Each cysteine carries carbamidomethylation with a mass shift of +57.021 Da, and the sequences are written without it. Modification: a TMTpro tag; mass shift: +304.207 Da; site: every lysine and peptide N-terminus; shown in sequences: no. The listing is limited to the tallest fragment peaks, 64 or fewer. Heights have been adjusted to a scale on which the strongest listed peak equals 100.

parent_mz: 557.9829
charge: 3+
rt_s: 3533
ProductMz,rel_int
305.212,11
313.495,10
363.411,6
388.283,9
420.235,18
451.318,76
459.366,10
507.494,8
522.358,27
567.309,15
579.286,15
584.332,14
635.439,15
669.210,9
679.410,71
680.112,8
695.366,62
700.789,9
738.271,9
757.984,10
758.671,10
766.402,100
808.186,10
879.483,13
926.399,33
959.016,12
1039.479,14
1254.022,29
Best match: DFQALNPMK
Confidence: 0.99
PTMs: only the fixed ones; Error: -2.5 ppm; Cleavages seen: 7 of 8; Protein: Maleylacetoacetate isomerase (GSTZ1, O43708); Species: Homo sapiens; Neutral mass: 1670.927 Da; Residues the ladder does not order: P7-M8
Identified fragments: 305.212 (intact tag); 420.235 (b1); 451.318 (y1); 567.309 (b2); 679.410 (y3); 695.366 (b3); 766.402 (b4); 879.483 (b5)

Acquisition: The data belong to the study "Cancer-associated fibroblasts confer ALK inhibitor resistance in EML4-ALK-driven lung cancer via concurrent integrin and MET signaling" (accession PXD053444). Sample: Homo sapiens. Experimental condition: run type: fraction series; extract: whole proteome (no phospho-enrichment); tmt channels: vehicle (DMSO) or ALK inhibitor (AL1), monoculture or coculture with fibroblasts, 4 replicates each; fraction: 20. Proteolytic enzyme: trypsin. Instrument | Q Exactive.